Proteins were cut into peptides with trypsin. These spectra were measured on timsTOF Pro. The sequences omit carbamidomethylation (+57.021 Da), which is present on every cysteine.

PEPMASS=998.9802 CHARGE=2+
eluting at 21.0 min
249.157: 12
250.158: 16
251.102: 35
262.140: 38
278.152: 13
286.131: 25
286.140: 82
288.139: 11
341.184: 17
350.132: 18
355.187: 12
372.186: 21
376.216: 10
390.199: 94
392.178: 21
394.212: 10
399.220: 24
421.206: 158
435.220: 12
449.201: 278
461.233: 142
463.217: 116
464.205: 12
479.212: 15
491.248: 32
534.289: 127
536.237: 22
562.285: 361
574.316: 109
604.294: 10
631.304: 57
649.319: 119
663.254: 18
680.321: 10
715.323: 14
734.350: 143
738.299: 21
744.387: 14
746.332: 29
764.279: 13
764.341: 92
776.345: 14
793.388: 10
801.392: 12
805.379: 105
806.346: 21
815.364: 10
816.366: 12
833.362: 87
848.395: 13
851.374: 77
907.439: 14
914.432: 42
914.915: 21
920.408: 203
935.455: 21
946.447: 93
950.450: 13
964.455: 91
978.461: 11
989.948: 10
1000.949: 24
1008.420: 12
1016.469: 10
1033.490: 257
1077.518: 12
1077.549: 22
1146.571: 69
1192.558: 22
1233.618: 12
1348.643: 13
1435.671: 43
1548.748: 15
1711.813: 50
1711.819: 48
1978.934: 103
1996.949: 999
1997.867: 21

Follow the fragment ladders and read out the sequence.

In neutral form, the 2+ precursor at m/z 998.9802 has a mass of 1995.946 Da.

We read the y series from the C-terminus, starting from water plus a proton (19.018):
y2 262.140: +243.122 = maybe D + K, or R + S; order not shown
y3 390.199: +128.059 = Q
y4 461.233: +71.034 = A
y5 574.316: +113.083 = L/I
y6 734.350: +160.034 = C(+57.02)
y7 805.379: +71.029 = A
y8 920.408: +115.029 = D
y9 1033.490: +113.082 = L/I
y10 1146.571: +113.081 = L/I
y11 1233.618: +87.047 = S
y12 1348.643: +115.025 = D
y13 1435.671: +87.028 = S
y14 1548.748: +113.077 = L/I
y15 1711.819: +163.071 = Y
Last y ion to MH+: 285.13 = maybe E + R, or V + W; order not shown

b ions, from the N-terminus, starting at a proton (1.007):
b(n) 286.140: +285.133 = maybe E + R, or V + W; order not shown
b(n) 449.201: +163.061 = Y
b(n) 562.285: +113.084 = L/I
b(n) 649.319: +87.034 = S
b(n) 764.341: +115.022 = D
b(n) 851.374: +87.033 = S
b(n) 964.455: +113.081 = L/I
b(n) 1077.549: +113.094 = L/I
b(n) 1192.558: +115.009 = D

These steps get as far as <285.133>YLSDSLLDACLAQ<243.122>, leaving the gaps open. Each L may be isoleucine.

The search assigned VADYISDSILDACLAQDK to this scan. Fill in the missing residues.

VAD weighs 285.132, for the gap of 285.133.
DK weighs 243.122, for the gap of 243.122.
Whole peptide: calculated 1995.946 Da, measured 1995.946.

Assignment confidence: 99%
Annotated peaks: 262.140 -> y2 | 286.140 -> b3 | 350.132 -> internal ADY | 372.186 -> y3-18 | 390.199 -> y3 | 392.178 -> internal DYI | 421.206 -> a4 | 449.201 -> b4 | 461.233 -> y4 | 463.217 -> internal ADYI | 479.212 -> internal DYIS | 534.289 -> a5 | 562.285 -> b5 | 574.316 -> y5 | 631.304 -> b6-18 | 649.319 -> b6 | 734.350 -> y6 | 746.332 -> b7-18 | 764.341 -> b7 | 805.379 -> y7 | 833.362 -> b8-18 | 851.374 -> b8 | 920.408 -> y8 | 946.447 -> b9-18 | 964.455 -> b9 | 1016.469 -> y9-17 | 1033.490 -> y9 | 1077.549 -> b10 | 1146.571 -> y10 | 1192.558 -> b11 | 1233.618 -> y11 | 1348.643 -> y12 | 1435.671 -> y13 | 1548.748 -> y14 | 1711.819 -> y15 | 1996.949 -> parent